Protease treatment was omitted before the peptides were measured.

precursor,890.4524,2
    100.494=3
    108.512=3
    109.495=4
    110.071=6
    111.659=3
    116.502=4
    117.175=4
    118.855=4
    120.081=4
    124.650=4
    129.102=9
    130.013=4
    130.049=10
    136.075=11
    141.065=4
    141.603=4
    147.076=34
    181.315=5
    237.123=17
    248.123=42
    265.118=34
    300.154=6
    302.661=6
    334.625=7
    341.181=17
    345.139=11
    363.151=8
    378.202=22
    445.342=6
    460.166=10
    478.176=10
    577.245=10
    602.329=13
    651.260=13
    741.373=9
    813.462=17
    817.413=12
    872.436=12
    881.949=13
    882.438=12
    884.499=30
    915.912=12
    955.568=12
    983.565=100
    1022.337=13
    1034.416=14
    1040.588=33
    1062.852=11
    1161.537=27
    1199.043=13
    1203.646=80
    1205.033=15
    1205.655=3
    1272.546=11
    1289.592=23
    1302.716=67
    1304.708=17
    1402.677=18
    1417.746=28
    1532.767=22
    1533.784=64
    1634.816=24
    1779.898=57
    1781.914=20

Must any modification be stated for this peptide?
No modifications to list.

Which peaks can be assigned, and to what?
mz,ion
147.076,y1
248.123,y2
363.151,y3
478.176,y4
577.245,y5
300.154,b3
813.462,b7
884.499,b8
983.565,b9
1040.588,b10
1203.646,b11
602.329,b11^2
1302.716,b12
1417.746,b13
1532.767,b14
817.413,b15^2
130.049,y1-17
345.139,y3-18
460.166,y4-18
955.568,a9
1779.898,precursor
120.081,imm. F
136.075,imm. Y

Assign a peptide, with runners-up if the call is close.
LGEPRFIAVGYVDDTQ - 0.99

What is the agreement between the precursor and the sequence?
The error is +3.6 ppm relative to the theoretical m/z of 890.4492.

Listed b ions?
b3, b7, b8, b9, b10, b11, b12, b13, b14 and b15.

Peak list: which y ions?
y1, y2, y3, y4 and y5.